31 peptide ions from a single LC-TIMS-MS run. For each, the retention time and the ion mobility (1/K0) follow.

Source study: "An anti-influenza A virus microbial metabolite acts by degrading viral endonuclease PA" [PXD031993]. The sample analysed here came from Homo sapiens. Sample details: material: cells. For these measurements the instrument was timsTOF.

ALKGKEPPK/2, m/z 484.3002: 4.9 min, 1/K0 0.824
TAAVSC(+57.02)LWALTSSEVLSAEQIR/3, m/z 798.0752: 85.2 min, 1/K0 1.039
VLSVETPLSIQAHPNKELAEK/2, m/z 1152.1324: 42.3 min, 1/K0 1.294
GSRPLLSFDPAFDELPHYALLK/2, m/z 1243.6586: 77.4 min, 1/K0 1.344
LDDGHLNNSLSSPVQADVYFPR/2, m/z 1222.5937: 57.4 min, 1/K0 1.301
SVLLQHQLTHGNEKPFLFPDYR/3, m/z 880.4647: 49.4 min, 1/K0 1.032
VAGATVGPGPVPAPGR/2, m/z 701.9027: 39.2 min, 1/K0 1.019
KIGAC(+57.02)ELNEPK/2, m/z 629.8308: 12.3 min, 1/K0 0.956
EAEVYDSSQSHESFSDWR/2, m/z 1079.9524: 35.5 min, 1/K0 1.212
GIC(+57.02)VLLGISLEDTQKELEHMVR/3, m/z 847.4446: 83.9 min, 1/K0 1.102
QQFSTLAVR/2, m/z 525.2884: 29.6 min, 1/K0 0.862
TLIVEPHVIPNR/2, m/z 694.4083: 39.3 min, 1/K0 1.007
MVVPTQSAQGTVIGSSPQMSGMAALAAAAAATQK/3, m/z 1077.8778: 79.0 min, 1/K0 1.282
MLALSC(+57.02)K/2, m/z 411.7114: 23.2 min, 1/K0 0.775
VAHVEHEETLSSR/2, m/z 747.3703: 7.4 min, 1/K0 1.041
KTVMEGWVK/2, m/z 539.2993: 26.1 min, 1/K0 0.895
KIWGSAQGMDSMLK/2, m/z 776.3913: 41.5 min, 1/K0 1.046
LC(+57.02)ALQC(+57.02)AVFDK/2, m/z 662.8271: 45.8 min, 1/K0 0.985
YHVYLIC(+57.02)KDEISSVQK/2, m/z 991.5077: 35.8 min, 1/K0 1.243
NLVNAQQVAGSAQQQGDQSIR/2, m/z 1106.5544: 32.2 min, 1/K0 1.232
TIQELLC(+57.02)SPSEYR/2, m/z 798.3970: 50.8 min, 1/K0 1.066
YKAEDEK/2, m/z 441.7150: 2.5 min, 1/K0 0.784
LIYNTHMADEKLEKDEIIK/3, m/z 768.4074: 35.3 min, 1/K0 1.022
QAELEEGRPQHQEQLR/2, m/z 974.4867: 9.0 min, 1/K0 1.189
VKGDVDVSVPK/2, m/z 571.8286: 18.8 min, 1/K0 0.940
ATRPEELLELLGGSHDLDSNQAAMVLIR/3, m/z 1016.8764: 80.2 min, 1/K0 1.099
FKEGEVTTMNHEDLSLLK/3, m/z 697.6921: 41.1 min, 1/K0 0.945
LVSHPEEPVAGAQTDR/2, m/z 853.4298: 13.9 min, 1/K0 1.100
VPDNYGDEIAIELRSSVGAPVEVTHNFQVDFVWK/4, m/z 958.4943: 84.8 min, 1/K0 1.129
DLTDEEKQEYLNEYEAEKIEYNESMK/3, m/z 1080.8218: 49.1 min, 1/K0 1.081
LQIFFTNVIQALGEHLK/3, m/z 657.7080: 87.8 min, 1/K0 0.924